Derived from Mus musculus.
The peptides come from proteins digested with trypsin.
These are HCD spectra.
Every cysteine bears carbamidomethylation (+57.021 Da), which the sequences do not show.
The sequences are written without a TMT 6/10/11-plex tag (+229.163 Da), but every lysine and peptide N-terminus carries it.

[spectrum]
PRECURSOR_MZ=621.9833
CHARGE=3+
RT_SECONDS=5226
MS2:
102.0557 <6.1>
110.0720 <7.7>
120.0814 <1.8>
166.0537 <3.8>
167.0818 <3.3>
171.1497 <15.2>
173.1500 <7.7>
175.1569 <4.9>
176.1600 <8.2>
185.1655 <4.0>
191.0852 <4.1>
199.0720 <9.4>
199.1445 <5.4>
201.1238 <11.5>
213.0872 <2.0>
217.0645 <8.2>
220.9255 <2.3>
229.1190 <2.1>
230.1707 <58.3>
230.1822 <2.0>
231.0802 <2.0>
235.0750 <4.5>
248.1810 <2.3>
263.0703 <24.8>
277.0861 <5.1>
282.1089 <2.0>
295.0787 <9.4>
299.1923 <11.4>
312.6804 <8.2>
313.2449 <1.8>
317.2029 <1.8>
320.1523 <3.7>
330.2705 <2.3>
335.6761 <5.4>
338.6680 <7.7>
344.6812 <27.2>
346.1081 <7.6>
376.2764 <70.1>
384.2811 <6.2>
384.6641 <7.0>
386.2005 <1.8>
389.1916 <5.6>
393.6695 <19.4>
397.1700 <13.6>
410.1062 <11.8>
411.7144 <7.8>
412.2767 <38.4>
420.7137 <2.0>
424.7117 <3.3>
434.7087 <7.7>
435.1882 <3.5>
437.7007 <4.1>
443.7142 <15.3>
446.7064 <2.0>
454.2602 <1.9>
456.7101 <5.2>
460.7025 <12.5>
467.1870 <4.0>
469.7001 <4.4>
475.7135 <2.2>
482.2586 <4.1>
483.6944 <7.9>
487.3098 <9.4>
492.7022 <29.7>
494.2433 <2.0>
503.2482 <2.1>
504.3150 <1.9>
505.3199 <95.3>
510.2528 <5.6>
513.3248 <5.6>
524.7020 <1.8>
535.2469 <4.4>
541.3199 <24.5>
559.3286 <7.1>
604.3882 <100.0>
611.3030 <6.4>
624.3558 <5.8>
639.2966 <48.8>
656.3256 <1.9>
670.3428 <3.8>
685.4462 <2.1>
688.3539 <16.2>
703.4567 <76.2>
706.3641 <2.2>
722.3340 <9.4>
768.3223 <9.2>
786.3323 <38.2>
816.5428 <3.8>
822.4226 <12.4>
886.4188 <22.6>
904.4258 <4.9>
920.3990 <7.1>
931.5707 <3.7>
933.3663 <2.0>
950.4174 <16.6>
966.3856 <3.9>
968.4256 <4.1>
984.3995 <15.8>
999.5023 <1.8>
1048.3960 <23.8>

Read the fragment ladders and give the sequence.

For the precursor at m/z 621.9833 in charge state 3+, the neutral mass is 1862.928 Da.

y ladder (C-terminus first), start = water + proton (19.018):
y1 376.2764: +357.2586 = K(+229.16)
y2 505.3199: +129.0435 = E
y3 604.3882: +99.0683 = V
y4 703.4567: +99.0685 = V
y5 816.5428: +113.0861 = L/I
y6 931.5707: +115.0279 = D
MH+ - last y ion: 932.36 = a gap that this step does not resolve

Stepping through the b ions from the N-terminus, beginning from a proton (1.007):
b1 397.1700: +396.1627 = S(+79.97) with the terminal +229.16
b2 510.2528: +113.0828 = L/I
b3 639.2966: +129.0438 = E
b4 786.3323: +147.0357 = M(+15.99)
b5 933.3663: +147.0340 = M(+15.99)
b6 1048.3960: +115.0297 = D

The peptide that matches is S(ph)IEM(ox)M(ox)DIVVEK, with a calculated mass of 1862.918 Da. The mass differences alone cannot distinguish L from I.

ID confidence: 99%
Ion assignments: 376.2764 (y1), 505.3199 (y2), 604.3882 (y3), 703.4567 (y4), 816.5428 (y5), 931.5707 (y6), 397.1700 (b1), 510.2528 (b2), 639.2966 (b3), 786.3323 (b4), 933.3663 (b5), 1048.3960 (b6), 487.3098 (y2-H2O), 685.4462 (y4-H2O), 412.2767 (b2-H3PO4), 541.3199 (b3-H3PO4), 688.3539 (b4-H3PO4), 722.3340 (b4-CH4SO), 768.3223 (b4-H2O), 950.4174 (b6-H3PO4), 984.3995 (b6-CH4SO), 482.2586 (a2), 611.3030 (a3), 171.1497 (int. VV-CO), 199.1445 (int. VV), 201.1238 (int. DI-CO), 229.1190 (int. DI), 235.0750 (int. M(ox)D-CO), 263.0703 (int. M(ox)D), 277.0861 (int. EM(ox)), 295.0787 (int. M(ox)M(ox)), 410.1062 (int. M(ox)M(ox)D), 102.0557 (immonium E), 230.1707 (intact tag)